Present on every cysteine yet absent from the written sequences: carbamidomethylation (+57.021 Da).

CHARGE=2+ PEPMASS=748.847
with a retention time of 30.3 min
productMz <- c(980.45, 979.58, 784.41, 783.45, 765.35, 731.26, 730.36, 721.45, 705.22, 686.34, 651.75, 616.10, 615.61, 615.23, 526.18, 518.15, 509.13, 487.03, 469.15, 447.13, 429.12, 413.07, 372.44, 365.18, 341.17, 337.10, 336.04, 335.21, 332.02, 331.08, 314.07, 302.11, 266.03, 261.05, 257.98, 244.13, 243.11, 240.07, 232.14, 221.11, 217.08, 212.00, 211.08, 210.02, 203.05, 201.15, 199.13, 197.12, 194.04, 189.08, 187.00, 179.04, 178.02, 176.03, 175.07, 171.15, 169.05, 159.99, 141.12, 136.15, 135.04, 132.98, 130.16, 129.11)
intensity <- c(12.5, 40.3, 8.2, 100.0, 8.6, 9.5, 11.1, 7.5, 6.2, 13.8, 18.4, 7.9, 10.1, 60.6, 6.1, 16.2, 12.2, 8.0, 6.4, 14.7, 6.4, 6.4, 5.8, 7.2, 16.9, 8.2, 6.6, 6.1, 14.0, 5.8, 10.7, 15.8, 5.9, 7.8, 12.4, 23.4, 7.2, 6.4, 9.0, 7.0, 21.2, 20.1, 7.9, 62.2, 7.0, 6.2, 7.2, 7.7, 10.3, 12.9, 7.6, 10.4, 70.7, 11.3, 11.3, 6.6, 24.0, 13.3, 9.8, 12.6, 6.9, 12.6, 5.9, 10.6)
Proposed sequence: DTDDAPVPAPAGDQK
Confidence: confident, 99%
Modifications: none
Elemental formula: C62H97N17O26
Calculated mass: 1495.6791 Da
Explained intensity: 37%
Measured neutral mass: 1495.679 Da
Ions assigned: y1-H2O = 129.11, a2 = 189.08, b2-H2O = 199.13, b2 = 217.08, b3-H2O = 314.07, b3 = 332.02, b4 or y4 = 447.13, b5 or y5 = 518.15, b6 or y6 = 615.23, y7 = 686.34, y8-H2O = 765.35, y8 = 783.45, y8 iso1 = 784.41, y10 = 979.58, y10 iso1 = 980.45

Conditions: The protein sample was treated with trypsin for digestion. Fragmentation was carried out by HCD. Fragments were measured at unit resolution, so match them within 0.5 m/z.